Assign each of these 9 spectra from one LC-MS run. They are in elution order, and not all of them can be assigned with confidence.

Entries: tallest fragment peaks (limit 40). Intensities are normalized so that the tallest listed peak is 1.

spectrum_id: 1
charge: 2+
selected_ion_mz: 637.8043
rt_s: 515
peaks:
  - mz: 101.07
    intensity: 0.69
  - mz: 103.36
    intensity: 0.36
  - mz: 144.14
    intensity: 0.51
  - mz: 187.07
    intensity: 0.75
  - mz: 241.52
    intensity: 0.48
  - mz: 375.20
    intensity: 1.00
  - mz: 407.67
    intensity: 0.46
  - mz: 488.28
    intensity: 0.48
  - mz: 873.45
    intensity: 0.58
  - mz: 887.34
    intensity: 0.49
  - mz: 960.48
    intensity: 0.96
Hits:
  GEQSEQQIAER (confident, 99%)
Modified residues: none
Chemical formula: C50H83N17O22
Cleavages seen: 5 of 10
Precursor neutral mass: 1273.594 Da
Order not shown by the fragments: G1-E2, E5-Q7, A9-R11
Ions assigned: Q immonium at 101.07, b2 at 187.07, y3 at 375.20, y4 at 488.28, y7 at 873.45, y8 at 960.48

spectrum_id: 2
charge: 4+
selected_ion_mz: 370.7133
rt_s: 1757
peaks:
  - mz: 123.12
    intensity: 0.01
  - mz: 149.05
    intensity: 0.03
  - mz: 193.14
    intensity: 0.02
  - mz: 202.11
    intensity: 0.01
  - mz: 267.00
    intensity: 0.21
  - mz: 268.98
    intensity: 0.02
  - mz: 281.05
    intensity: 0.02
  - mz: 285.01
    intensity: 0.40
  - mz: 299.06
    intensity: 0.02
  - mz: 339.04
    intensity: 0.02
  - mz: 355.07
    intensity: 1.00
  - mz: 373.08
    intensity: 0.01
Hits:
  QHSINLIKEELR (possible, 60%)
Precursor neutral mass: 1478.824 Da
Ions assigned: none

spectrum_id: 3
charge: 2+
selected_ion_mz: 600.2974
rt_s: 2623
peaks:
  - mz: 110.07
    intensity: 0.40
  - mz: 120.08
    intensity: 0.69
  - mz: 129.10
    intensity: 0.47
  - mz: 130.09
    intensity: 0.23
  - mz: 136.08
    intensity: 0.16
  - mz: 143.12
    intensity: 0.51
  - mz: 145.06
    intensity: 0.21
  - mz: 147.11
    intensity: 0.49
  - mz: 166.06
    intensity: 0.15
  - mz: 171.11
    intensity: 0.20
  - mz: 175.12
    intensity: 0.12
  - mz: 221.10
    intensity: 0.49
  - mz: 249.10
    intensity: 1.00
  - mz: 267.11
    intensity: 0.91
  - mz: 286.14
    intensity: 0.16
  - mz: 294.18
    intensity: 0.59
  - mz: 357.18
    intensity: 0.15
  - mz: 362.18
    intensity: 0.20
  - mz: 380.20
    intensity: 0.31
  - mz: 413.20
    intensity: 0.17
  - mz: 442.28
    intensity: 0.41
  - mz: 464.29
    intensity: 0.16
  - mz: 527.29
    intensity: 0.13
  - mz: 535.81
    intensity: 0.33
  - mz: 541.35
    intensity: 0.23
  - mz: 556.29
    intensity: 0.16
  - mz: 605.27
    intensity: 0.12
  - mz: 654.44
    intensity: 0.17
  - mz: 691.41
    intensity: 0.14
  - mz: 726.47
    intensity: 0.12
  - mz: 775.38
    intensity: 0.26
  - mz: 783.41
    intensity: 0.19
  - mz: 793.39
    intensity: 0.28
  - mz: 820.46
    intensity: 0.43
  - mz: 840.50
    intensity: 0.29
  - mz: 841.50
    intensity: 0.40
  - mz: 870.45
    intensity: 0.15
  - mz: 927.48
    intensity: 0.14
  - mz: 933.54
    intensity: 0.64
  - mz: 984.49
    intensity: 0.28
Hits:
  SGAGGSGAVSFFR (confident, 99%)
Modified residues: none
Chemical formula: C52H78N16O17
Cleavages seen: 7 of 12
Precursor neutral mass: 1198.580 Da
Order not shown by the fragments: S1-G2, G7-V9, S10-F12
Ions assigned: F immonium at 120.08, b2 at 145.06, y1 at 175.12, y4 at 556.29, y7 at 783.41, y8 at 870.45, y9 at 927.48, y10 at 984.49
Probably co-isolated: EHLENLGIFK (2+), giving y1 at 147.11, b2 at 267.11, y2 at 294.18, b3 at 380.20, y4 at 464.29, y6 at 691.41, b7 at 793.39, y7 at 820.46, y8 at 933.54

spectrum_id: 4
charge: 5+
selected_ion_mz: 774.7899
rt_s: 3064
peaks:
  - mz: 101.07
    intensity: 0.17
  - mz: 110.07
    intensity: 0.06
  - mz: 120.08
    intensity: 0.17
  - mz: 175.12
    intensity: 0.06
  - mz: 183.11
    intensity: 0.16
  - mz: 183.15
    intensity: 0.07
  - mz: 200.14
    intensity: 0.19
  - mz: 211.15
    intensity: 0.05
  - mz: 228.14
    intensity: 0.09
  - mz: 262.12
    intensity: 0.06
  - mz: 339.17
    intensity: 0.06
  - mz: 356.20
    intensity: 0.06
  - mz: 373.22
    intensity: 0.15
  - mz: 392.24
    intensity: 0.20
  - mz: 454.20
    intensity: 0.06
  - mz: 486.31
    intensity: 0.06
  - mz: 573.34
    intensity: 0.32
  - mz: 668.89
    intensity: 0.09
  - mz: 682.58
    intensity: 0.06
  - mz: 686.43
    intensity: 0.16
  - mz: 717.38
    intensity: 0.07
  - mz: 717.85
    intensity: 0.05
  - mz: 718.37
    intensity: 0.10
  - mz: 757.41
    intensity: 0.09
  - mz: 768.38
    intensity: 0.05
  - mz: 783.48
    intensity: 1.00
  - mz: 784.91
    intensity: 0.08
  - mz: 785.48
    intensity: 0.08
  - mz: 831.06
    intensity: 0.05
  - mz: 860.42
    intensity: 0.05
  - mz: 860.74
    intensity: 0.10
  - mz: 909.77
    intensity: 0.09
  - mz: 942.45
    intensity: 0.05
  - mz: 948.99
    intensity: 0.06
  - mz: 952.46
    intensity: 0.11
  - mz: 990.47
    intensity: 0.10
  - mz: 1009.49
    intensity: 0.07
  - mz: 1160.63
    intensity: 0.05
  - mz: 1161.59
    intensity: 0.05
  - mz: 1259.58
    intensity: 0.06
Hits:
  QVQDFEENDHPNRVLEHLHSTAFQNTPLSLPTR (probable, 90%)
Modified residues: none
Chemical formula: C168H257N51O55
Cleavages seen: 8 of 32
Precursor neutral mass: 3868.913 Da
Order not shown by the fragments: Q1-V2, D4-T26, P31-T32
Ions assigned: a1 at 101.07, H immonium at 110.07, F immonium at 120.08, y1 at 175.12, PL-CO internal at 183.15, a2 at 200.14, PL internal at 211.15, b2 at 228.14, b3-NH3 at 339.17, b3 at 356.20, y3 at 373.22, y7++ at 392.24, b4-NH3 at 454.20, y4 at 486.31, y5 at 573.34, y6 at 686.43, y7 at 783.48

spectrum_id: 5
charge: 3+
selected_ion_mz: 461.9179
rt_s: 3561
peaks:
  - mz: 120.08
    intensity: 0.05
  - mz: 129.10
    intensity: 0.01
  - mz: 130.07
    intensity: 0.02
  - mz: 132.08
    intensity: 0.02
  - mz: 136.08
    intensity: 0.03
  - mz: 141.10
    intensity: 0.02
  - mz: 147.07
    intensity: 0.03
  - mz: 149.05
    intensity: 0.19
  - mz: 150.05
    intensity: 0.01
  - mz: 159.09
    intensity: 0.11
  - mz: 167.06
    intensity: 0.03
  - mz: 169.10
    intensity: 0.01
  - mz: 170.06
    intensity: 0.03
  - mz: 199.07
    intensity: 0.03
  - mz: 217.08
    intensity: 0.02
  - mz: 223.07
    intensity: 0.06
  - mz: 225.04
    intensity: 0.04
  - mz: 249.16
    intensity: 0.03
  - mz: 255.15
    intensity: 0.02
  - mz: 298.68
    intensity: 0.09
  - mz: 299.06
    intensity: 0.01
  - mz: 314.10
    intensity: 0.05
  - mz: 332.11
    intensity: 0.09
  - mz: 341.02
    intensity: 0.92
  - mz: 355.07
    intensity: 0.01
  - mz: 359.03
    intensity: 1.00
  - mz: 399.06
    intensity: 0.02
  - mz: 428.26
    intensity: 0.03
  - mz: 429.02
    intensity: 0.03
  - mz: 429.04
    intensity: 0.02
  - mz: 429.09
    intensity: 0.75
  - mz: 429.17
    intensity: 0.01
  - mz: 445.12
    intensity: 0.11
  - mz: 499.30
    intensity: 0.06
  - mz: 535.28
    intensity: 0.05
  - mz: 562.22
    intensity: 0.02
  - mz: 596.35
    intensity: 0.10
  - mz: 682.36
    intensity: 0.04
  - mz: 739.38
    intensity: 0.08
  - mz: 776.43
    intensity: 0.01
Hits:
  DTDMVLIPAGVPR (probable, 90%)
Modified residues: none
Chemical formula: C60H102N16O19S
Cleavages seen: 6 of 12
Precursor neutral mass: 1382.732 Da
Order not shown by the fragments: D1-T2, M4-V5, G10-R13
Ions assigned: b2-H2O at 199.07, b2 at 217.08, y2-NH3 at 255.15, y6++ at 298.68, b3-H2O at 314.10, b3 at 332.11, y4 at 428.26, y5 at 499.30, b5 at 562.22, y6 at 596.35

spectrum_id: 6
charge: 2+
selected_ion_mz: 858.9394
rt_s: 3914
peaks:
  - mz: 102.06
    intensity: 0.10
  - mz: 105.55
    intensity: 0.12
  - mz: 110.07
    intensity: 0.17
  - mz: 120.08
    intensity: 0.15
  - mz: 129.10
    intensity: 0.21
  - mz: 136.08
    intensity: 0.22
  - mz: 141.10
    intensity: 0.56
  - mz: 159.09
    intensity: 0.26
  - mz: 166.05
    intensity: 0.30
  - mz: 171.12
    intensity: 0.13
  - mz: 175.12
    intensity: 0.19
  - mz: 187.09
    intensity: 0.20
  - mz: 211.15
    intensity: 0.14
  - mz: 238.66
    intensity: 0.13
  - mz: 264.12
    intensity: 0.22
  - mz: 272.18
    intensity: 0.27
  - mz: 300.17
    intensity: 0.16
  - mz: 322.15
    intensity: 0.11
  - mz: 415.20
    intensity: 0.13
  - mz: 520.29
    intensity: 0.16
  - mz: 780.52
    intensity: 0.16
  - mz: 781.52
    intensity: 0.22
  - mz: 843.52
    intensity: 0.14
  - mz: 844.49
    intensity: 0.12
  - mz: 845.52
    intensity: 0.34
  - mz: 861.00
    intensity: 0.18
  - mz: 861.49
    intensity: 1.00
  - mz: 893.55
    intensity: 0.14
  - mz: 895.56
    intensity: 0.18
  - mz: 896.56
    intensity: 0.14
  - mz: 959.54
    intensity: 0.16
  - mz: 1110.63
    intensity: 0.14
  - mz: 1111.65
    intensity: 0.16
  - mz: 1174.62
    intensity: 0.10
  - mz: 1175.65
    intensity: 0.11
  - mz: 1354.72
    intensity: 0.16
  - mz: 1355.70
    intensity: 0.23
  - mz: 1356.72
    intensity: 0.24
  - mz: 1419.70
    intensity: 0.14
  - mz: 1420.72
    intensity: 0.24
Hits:
  LWDESENPLIVVM(+15.99)R (probable, 90%)
Modified residues: oxidation on M13
Chemical formula: C76H121N19O24S
Cleavages seen: 6 of 13
Precursor neutral mass: 1715.864 Da
Order not shown by the fragments: L1-W2, E4-N7, P8-I10
Ions assigned: E immonium at 102.06, W immonium at 159.09, y1 at 175.12, a2 at 272.18, b2 at 300.17, y2 at 322.15, b3 at 415.20, y4 at 520.29, y7 at 843.52

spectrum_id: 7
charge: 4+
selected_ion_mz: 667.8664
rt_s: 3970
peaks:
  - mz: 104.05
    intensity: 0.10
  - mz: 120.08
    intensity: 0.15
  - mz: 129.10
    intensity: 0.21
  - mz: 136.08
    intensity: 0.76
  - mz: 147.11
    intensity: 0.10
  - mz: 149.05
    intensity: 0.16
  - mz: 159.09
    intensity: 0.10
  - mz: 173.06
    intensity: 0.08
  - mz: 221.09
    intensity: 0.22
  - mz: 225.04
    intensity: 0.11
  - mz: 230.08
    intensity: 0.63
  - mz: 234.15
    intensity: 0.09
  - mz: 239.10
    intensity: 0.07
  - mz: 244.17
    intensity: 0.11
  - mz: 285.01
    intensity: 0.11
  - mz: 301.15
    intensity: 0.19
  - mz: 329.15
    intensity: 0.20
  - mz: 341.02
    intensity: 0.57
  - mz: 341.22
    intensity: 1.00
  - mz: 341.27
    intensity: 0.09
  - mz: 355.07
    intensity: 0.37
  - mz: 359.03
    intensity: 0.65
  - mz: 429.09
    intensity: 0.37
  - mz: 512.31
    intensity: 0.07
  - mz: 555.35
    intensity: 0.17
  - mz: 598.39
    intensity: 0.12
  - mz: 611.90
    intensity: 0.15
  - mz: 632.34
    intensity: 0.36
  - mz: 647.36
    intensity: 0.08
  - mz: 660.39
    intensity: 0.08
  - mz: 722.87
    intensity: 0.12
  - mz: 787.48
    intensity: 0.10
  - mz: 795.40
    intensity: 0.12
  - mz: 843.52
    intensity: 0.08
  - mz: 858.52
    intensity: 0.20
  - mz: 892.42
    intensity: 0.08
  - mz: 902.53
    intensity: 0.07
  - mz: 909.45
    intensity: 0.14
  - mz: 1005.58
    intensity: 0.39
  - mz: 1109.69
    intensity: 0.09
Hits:
  LKDKIPSTLLIMATAYNYGNVQSK (probable, 90%)
Modified residues: none
Chemical formula: C120H198N30O36S
Cleavages seen: 8 of 23
Precursor neutral mass: 2667.436 Da
Order not shown by the fragments: L1-I5, P6-L10, M12-Y16, G19-Q22
Ions assigned: M immonium at 104.05, y1-H2O at 129.10, Y immonium at 136.08, y1 at 147.11, y2 at 234.15, b10++ at 555.35, b5 at 598.39, b11++ at 611.90, y6 at 632.34, y7 at 795.40, y8-NH3 at 892.42, y8 at 909.45, b10 at 1109.69
Probably co-isolated: DGGVFATFVVPPK (2+), giving b2 at 173.06, b3 at 230.08, y2 at 244.17, b4 at 329.15, y3 at 341.22, y8 at 858.52, y9 at 1005.58

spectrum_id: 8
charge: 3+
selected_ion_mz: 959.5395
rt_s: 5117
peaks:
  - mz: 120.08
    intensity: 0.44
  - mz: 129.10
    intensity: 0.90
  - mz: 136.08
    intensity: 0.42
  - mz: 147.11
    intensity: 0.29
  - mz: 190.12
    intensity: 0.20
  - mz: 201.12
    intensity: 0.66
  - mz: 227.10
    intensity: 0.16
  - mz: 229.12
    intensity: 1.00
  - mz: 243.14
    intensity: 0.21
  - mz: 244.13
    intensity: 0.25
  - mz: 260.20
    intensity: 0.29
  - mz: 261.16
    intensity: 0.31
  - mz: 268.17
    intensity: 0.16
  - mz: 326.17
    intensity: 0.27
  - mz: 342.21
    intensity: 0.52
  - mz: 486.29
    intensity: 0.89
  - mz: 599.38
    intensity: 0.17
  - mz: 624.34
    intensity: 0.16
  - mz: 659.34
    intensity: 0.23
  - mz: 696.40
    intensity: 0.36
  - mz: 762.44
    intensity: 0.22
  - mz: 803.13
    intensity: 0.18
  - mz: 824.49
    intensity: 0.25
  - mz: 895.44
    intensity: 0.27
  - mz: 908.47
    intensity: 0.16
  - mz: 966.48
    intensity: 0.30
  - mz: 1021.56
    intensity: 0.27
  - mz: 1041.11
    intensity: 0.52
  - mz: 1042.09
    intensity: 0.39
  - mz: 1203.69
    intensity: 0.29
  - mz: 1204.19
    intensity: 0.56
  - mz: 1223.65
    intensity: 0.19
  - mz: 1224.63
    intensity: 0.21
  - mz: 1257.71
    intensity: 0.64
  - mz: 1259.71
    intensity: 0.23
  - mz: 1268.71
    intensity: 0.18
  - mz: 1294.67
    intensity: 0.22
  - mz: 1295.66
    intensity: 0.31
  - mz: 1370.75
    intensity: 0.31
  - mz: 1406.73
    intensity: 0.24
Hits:
  DLIEPLDPKDIEIKPDGLIYLPEIK (probable, 90%)
Modified residues: none
Chemical formula: C134H218N28O41
Cleavages seen: 11 of 24
Precursor neutral mass: 2875.597 Da
Order not shown by the fragments: D1-L2, P5-D7, P8-K9, D10-K14, P15-I19, P22-E23
Ions assigned: y1-H2O at 129.10, Y immonium at 136.08, y1 at 147.11, a2 at 201.12, EP internal at 227.10, b2 at 229.12, IE internal at 243.14, KD internal at 244.13, y2 at 260.20, PLD internal at 326.17, b3 at 342.21, y4 at 486.29, y5 at 599.38, PDGLIY internal at 659.34, y6 at 762.44, b9 at 1021.56, y18++ at 1041.11, y21++ at 1203.69, y21++ M+1 at 1204.19, y11 at 1257.71

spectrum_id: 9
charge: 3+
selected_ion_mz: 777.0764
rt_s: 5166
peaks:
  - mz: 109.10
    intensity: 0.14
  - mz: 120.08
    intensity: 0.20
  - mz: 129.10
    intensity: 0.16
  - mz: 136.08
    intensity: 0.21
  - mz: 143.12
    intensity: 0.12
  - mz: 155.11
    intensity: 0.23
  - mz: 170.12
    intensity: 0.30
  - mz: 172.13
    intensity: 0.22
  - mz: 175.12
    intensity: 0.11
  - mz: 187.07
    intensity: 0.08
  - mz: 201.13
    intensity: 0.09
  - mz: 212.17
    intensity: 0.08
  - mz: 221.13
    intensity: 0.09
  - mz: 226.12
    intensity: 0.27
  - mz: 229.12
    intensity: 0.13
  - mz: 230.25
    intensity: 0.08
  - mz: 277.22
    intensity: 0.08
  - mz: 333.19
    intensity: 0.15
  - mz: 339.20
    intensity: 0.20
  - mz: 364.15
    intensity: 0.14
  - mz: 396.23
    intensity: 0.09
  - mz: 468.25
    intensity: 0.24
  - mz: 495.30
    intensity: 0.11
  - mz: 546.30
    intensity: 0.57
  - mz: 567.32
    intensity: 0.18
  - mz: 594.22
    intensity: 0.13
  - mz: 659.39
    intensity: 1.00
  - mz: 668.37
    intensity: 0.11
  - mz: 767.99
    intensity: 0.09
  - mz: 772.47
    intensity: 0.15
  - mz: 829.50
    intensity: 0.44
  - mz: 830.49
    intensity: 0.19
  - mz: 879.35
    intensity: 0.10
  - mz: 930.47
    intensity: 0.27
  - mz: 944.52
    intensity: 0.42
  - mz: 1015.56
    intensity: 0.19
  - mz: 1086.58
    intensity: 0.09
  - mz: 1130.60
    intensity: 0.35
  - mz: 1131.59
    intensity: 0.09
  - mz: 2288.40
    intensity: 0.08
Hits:
  GVPQIEVTFDIDADGIINVSAR (probable, 90%)
Modified residues: none
Chemical formula: C102H165N27O35
Cleavages seen: 10 of 21
Precursor neutral mass: 2328.207 Da
Order not shown by the fragments: G1-I5, E6-I11, N18-V19, S20-A21
Ions assigned: F immonium at 120.08, a2 at 129.10, y1 at 175.12, DA internal at 187.07, VT internal at 201.13, PQ internal at 226.12, EV internal at 229.12, y3 at 333.19, PQI internal at 339.20, TFD internal at 364.15, PQIE internal at 468.25, b5 at 495.30, y5 at 546.30, PQIEV internal at 567.32, y6 at 659.39, PQIEVT internal at 668.37, y7 at 772.47, y8 at 829.50, y9 at 944.52, y10 at 1015.56, y11 at 1130.60

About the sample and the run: The sample comes from Saccharomyces cerevisiae. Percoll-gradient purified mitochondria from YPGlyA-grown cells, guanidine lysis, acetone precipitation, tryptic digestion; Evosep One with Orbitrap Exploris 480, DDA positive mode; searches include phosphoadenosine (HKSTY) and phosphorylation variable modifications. Experimental condition: material: mitochondria; genotype: wild type; method: Orbitrap Exploris 480, DDA positive mode. The peptides come from proteins digested with trypsin. Peptide fragmentation: HCD.